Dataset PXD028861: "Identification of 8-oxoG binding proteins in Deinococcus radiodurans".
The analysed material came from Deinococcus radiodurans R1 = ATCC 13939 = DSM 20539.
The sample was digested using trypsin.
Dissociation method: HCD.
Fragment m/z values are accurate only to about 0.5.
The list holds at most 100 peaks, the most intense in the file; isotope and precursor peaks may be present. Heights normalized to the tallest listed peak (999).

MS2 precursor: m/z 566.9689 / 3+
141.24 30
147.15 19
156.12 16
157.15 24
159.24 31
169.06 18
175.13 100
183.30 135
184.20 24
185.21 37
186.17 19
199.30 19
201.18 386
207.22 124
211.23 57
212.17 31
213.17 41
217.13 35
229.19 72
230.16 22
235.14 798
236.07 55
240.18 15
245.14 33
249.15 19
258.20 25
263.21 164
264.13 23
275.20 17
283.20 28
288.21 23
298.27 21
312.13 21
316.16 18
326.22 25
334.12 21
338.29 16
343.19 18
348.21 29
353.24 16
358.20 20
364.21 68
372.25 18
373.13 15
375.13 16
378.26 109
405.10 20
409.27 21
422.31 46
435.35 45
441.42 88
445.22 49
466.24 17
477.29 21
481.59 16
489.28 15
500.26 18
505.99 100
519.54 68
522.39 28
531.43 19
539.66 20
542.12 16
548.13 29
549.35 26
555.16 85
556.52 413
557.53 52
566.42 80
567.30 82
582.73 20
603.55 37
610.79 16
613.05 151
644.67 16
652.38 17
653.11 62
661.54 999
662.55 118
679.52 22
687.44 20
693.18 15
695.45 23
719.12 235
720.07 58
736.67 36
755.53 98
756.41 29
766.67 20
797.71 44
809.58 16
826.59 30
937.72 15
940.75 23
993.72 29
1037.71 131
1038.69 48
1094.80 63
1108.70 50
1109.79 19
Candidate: DFDPLTGQLRPGAGVR
Confidence: very strong
Elemental formula: C74H119N23O23 | Calculated mass: 1697.8849 Da | Precursor error: -0.0 ppm | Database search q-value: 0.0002 | Observed mass: 1697.885 Da | Order taken from the database: D1-F2, L5-T6, G7-V15
Peak assignments:
175.13	y1+
505.99	y10++
613.05	y12++
661.54	y13++
719.12	y14++
263.21	b2+
378.26	b3+
695.45	y7-NH3+
245.14	b2-H2O+
235.14	a2+
441.42	y5-H2O+ or y13+++
556.52	y6+ or y11++